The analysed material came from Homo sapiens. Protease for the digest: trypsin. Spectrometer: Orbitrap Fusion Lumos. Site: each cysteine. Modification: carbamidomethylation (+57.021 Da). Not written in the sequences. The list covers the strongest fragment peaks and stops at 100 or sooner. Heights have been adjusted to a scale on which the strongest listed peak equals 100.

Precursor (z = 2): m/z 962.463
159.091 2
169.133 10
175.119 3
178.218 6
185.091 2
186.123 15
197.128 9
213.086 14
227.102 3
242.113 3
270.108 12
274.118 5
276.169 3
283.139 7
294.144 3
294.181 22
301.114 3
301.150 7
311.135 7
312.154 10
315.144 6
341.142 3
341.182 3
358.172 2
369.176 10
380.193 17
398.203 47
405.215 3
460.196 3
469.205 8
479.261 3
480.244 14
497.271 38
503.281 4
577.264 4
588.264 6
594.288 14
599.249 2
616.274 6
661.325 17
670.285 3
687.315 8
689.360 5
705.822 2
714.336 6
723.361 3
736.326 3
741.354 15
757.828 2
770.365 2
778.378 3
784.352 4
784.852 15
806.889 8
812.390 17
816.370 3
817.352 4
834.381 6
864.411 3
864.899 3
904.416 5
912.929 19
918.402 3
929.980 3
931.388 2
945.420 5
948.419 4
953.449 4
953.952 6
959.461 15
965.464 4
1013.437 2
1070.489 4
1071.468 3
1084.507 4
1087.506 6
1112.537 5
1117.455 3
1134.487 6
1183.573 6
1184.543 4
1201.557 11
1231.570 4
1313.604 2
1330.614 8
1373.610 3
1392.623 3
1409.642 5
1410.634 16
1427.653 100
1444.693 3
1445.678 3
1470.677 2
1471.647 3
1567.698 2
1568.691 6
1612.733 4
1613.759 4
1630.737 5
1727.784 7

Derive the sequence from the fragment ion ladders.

Neutral precursor mass: 1922.911 Da, from m/z 962.463 at charge 2+.

The y series goes from the C-terminus, and its starting value is water plus a proton (19.018):
y2 294.181: +275.163 = possibly F + K (order not shown)
y? 480.244: +186.063 = possibly W, or A + D, or E + G (order not shown)
y? 594.288: +114.044 = N
y? 741.354: +147.066 = F
y? 812.390: +71.036 = A
y? 959.461: +147.071 = F
y? 1087.506: +128.045 = Q
y? 1201.557: +114.051 = N
y? 1330.614: +129.057 = E
y? 1427.653: +97.039 = P
y? 1727.784: +300.131 = possibly H + Y, or N + W (order not shown)
Intact peptide (MH+) less the final y ion: 196.13 = possibly P + V (order not shown)

Start at 1.007 (a proton) and follow the b series from the N-terminus:
b2 197.128: +196.121 = possibly P + V (order not shown)
b3 312.154: +115.026 = D
b4 369.176: +57.022 = G
b5 497.271: +128.095 = K
b7 723.361: +226.090 = possibly E + P (order not shown)
b9 965.464: +242.103 = possibly N + Q (order not shown)
b10 1112.537: +147.073 = F
b11 1183.573: +71.036 = A
b13 1444.693: +261.120 = possibly F + N (order not shown)
b? 1630.737: +186.044 = a gap, left open
The whole peptide (MH+ - H2O) lies 275.17 above the last b ion, matching possibly F + K (order not shown)

What the steps support is <196.121>DGKPENQFAFN<186.044><275.163>; they leave the rest open.

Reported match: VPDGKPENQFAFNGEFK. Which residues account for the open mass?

VP accounts for the 196.121 gap (calc. 196.121).
GE accounts for the 186.044 gap (calc. 186.064).
FK accounts for the 275.163 gap (calc. 275.163).
Whole peptide: calculated 1922.916 Da, measured 1922.911.

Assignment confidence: secure, 99%
Ion assignments: a(2) 169.13; PD-CO internal 185.09; GK internal 186.12; b(2) 197.13; PD internal 213.09; PE internal 227.10; PDG internal 270.11; y(2)-H2O 276.17; b(3)-H2O 294.14; y(2) 294.18; NGE internal 301.11; DGK internal 301.15; b(3) 312.15; PEN internal 341.14; a(4) 341.18; b(4) 369.18; PDGK internal 398.20; y(3)-H2O 405.22; PENQ internal 469.21; b(5)-H2O 479.26; y(4) 480.24; b(5) 497.27; y(5)-NH3 577.26; y(5) 594.29; PENQF internal 616.27; y(12)-NH3^2 705.82; y(12)^2 714.34; b(7) 723.36; y(6) 741.35; y(13)^2 778.38; y(14)^2 806.89; y(7) 812.39; y(15)^2 864.41; y(16)-NH3^2 904.42; y(16)^2 912.93; precursor-H2O^2 953.45; precursor-NH3^2 953.95; y(8) 959.46; b(9) 965.46; y(9)-NH3 1070.49; y(9) 1087.51; b(10) 1112.54; b(11) 1183.57; y(10)-NH3 1184.54; y(10) 1201.56; b(12)-NH3 1313.60; y(11) 1330.61; y(12)-H2O 1409.64; y(12)-NH3 1410.63; y(12) 1427.65; b(13) 1444.69; b(15)-H2O 1612.73; b(15) 1630.74; y(15) 1727.78